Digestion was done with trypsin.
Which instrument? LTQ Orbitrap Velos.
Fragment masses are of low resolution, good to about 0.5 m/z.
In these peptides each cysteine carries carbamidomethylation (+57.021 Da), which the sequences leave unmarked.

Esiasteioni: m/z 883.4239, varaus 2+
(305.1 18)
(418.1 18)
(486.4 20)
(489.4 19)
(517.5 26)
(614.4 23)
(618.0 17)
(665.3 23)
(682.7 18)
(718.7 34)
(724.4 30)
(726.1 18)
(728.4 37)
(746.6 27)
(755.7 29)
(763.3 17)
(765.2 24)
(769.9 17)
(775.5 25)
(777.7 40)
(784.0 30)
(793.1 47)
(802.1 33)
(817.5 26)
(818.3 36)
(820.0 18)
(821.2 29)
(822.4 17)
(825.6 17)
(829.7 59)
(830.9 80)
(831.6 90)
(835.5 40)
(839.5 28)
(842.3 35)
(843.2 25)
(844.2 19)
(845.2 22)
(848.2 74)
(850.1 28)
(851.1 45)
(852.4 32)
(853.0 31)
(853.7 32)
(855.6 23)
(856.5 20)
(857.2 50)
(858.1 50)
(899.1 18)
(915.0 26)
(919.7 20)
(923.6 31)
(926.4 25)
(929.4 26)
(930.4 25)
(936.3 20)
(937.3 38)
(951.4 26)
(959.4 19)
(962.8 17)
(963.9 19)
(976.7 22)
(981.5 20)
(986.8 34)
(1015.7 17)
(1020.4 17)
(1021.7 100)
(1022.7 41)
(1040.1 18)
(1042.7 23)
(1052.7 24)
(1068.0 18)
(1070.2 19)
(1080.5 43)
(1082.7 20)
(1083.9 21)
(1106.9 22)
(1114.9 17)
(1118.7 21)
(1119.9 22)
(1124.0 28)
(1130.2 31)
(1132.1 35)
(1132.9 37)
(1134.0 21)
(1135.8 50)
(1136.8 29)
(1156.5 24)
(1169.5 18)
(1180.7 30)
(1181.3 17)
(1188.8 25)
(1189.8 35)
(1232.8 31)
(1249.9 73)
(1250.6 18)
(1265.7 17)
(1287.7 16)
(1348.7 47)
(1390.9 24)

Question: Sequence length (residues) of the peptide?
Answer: Residue count: 16.

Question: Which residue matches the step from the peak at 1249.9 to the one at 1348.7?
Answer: A residue mass of 99.1, that of valine (V), matches the observed gap of 98.8.

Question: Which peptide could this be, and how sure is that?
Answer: {"SGCIVNNPAEFTVETK": "99%"}

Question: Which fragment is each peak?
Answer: 305.1 b3 | 489.4 a5 | 517.5 b5 | 614.4 b6-NH3 | 724.4 y6 | 728.4 b7-NH3 | 825.6 b8-NH3 | 853.7 y7 | 1021.7 y9 | 1022.7 y9 iso1 | 1042.7 b10 | 1118.7 y10-NH3 | 1135.8 y10 | 1136.8 y10 iso1 | 1189.8 b11 | 1249.9 y11 | 1348.7 y12

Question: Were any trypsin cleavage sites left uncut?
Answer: No.

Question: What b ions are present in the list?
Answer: b3, b5, b10 and b11.